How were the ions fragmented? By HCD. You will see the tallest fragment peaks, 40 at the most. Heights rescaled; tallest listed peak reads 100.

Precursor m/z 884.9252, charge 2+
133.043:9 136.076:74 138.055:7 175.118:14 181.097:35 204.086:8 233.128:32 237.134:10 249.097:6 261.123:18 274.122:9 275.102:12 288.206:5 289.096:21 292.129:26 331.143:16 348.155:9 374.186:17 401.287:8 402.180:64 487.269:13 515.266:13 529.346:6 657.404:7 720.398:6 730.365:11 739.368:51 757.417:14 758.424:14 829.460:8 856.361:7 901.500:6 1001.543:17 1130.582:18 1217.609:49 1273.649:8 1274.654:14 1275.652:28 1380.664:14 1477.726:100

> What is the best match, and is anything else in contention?
YQPYSEDTQQQIIR
Confidence in the match: 99%
Alternative assignments: none

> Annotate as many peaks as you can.
175.118 (y_1+ +R); 288.206 (y_2+ +I); 401.287 (y_3+ +I); 529.346 (y_4+ +Q); 657.404 (y_5+ +Q); 1001.543 (y_8+ +DTQ); 1130.582 (y_9+ +E); 1217.609 (y_10+ +S); 1380.664 (y_11+ +Y); 1477.726 (y_12+ +P); 739.368 (y_12++); 292.129 (b_2+ +YQ); 730.365 (y_12-H2O++); 274.122 (b_2-H2O+); 275.102 (b_2-NH3+); 233.128 (int. PY-CO); 261.123 (int. PY); 348.155 (int. PYS); 136.076 (imm(Y))

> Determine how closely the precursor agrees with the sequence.
Since the calculated m/z is 884.9287, the error works out to -3.9 ppm.

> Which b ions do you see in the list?
b2.

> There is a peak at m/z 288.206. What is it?
Ion: y_2+. m/z: 288.206. Corresponds to the last 2 residues (IR), charge 1+.